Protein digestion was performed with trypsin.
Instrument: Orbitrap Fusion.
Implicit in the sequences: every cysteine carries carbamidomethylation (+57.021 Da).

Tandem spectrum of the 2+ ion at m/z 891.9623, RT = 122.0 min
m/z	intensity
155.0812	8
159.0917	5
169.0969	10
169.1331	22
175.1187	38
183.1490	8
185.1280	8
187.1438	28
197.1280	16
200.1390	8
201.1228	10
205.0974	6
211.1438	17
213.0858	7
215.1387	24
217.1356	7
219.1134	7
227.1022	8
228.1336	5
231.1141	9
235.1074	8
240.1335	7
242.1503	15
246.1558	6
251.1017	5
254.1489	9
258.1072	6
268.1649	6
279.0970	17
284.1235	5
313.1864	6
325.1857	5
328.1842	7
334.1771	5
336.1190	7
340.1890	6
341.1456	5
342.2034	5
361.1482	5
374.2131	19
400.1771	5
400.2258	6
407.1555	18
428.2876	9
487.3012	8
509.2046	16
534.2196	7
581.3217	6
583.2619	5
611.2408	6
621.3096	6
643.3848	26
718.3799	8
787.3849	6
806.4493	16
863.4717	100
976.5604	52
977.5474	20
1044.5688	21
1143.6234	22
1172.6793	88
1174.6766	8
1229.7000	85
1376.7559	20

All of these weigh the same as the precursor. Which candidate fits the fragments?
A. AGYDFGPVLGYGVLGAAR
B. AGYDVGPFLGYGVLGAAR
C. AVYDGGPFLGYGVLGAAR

A - AGYDFGPVLGYGVLGAAR. Count the b and y ions that match: 13 for A, 10 for B and 9 for C.

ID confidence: almost certain
Ions assigned:
internal GP 155.0812
internal PV-CO 169.1331
y1 175.1187
internal PV 197.1280
internal FG 205.0974
internal LGA 242.1503
y2 246.1558
internal YD-CO 251.1017
internal GPV 254.1489
internal YD 279.0970
internal LGAA 313.1864
internal LGY 334.1771
internal GYD 336.1190
y4 374.2131
b4 407.1555
y5 487.3012
b6 611.2408
y7 643.3848
y8 806.4493
y9 863.4717
y10 976.5604
y12 1172.6793
y13 1229.7000
y14 1376.7559